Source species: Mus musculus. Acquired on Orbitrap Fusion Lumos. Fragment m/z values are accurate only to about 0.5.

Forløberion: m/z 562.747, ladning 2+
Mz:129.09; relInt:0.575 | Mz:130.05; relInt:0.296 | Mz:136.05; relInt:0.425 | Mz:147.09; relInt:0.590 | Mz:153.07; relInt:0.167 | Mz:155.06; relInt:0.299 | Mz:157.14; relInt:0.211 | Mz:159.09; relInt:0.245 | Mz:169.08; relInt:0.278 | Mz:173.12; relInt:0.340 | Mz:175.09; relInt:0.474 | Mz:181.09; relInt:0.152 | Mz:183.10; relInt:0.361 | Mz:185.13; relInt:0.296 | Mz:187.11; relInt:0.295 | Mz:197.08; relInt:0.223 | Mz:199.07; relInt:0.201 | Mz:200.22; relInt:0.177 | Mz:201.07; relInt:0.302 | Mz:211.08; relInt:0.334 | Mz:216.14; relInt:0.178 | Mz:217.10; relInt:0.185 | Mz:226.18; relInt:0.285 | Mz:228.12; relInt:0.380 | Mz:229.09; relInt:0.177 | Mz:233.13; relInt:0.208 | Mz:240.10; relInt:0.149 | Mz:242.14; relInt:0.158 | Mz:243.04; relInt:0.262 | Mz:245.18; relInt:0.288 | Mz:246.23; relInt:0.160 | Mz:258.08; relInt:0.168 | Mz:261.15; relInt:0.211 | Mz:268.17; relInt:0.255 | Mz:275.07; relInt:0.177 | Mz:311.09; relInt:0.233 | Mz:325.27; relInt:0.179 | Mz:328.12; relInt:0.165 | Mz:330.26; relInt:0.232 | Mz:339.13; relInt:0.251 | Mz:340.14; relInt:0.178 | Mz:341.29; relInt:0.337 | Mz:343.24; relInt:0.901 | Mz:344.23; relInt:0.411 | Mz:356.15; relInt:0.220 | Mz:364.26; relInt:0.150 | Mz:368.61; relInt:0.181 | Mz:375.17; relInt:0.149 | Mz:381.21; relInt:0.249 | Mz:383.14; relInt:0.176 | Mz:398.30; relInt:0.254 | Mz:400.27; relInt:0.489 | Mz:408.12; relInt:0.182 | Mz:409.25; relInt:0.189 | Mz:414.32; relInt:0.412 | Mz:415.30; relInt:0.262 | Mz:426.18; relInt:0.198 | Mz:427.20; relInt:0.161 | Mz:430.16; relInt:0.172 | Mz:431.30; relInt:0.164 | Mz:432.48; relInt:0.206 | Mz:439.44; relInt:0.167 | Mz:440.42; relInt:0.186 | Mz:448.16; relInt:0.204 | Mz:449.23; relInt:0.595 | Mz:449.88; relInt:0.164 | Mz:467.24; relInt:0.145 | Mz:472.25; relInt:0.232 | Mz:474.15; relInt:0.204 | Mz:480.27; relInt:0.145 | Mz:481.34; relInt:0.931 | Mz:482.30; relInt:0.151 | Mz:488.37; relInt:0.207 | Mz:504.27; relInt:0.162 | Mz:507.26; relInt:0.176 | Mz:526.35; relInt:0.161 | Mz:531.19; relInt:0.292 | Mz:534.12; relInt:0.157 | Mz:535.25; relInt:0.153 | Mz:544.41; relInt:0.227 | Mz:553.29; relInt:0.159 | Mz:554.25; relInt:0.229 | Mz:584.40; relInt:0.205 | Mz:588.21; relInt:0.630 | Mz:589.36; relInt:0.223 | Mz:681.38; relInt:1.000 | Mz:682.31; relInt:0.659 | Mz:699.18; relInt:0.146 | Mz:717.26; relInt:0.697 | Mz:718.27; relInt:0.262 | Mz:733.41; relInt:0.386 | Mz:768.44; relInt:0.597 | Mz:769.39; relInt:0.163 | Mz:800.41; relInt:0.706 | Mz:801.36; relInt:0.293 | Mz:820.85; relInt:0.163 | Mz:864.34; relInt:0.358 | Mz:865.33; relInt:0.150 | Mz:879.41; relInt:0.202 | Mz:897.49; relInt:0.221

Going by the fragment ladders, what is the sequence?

A neutral mass of 1123.479 Da follows from the precursor at m/z 562.747 with charge 2+.

y-ion series, C-terminus onward, starting at 19.018 (water plus a proton):
y1 175.09: +156.07 = R
y(n) 400.27: +225.18 = a gap, perhaps K/Q + P
y(n) 531.19: +130.92 = M
y(n) 588.21: +57.02 = G
y(n) 717.26: +129.05 = E
y(n) 864.34: +147.08 = tentatively F, or M(+15.99)
Mass difference, last y ion to MH+: 260.15 = a gap, perhaps E + M, or F + L/I, or L/I + M(+15.99), or P + Y

b fragments, read from the N-terminus, starting with one proton (1.007):
b2 261.15: +260.14 = a gap, perhaps E + M, or F + L/I, or L/I + M(+15.99), or P + Y
b3 408.12: +146.97 = tentatively F, or M(+15.99)
b(n) 879.41: +471.29 = a gap, left open
Spacing between the final b ion and MH+ minus water: 227.07 = a gap, perhaps A + R, or K/Q + V, or L/I + N

Joining the ladders at b 879.41 and y 400.27: 154.19 = a gap, perhaps G + P
Joining the ladders at b 879.41 and y 175.09: 70.99 = A

What the steps support is <260.14><146.97>EGM<154.19>AR; they leave the rest open.

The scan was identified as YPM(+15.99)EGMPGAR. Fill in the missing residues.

260.14 Da is YP, whose residues add up to 260.116.
146.97 Da is M(+15.99), whose residues add up to 147.035.
154.19 Da is PG, whose residues add up to 154.074.
Its calculated mass is 1123.479 Da, and the precursor gives 1123.479.

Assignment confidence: very strong
Assignments: 481.34 y9^2+, 717.26 y7, 588.21 y6, 400.27 y4, 175.09 y1, 228.12 y2-H2O, 864.34 y8, 531.19 y5, 243.04 b2-H2O, 718.27 y7 13C, 589.36 y6 13C, 261.15 b2, 233.13 a2, 879.41 b8, 408.12 b3, 865.33 y8 13C